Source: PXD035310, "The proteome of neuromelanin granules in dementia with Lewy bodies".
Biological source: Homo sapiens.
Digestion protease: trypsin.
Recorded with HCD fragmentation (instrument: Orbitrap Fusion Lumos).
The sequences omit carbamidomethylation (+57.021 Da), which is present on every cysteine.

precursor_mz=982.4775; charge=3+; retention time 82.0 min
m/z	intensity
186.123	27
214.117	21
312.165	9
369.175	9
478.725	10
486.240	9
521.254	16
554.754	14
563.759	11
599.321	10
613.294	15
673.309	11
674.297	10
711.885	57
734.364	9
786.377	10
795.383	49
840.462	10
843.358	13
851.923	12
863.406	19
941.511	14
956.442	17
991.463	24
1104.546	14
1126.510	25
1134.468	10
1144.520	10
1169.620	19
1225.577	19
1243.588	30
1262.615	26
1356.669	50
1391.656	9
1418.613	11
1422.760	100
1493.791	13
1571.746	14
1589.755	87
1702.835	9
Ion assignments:
y5: 521.25
y7 +NV: 734.36
y8 +E: 863.41
y9 +Q: 991.46
y10 +L: 1104.55
y12 +GT: 1262.62
y13 +E: 1391.66
y15 +PT: 1589.76
y15^2+: 795.38
y16 +L: 1702.84
y16^2+: 851.92
b7: 843.36
b8 +L: 956.44
b8^2+: 478.73
b10 +ST: 1144.52
b11 +V: 1243.59
b12 +L: 1356.67
y15-18: 1571.75
y15-18^2+: 786.38
b10-18: 1126.51
b10-18^2+: 563.76
b11-18: 1225.58
b11-18^2+: 613.29
internal-NV-28: 186.12
internal-NV: 214.12
Leading candidate: EHEYLGNLSTVLPTEGTLQENVSEASK, strong
PTMs: none
Molecular formula: C126H201N33O48
Monoisotopic mass: 2944.4302 Da
Error: -6.6 ppm
Explained intensity: 64%
Cleavages seen: 12 of 26
Species: Homo sapiens
Neutral mass: 2944.411 Da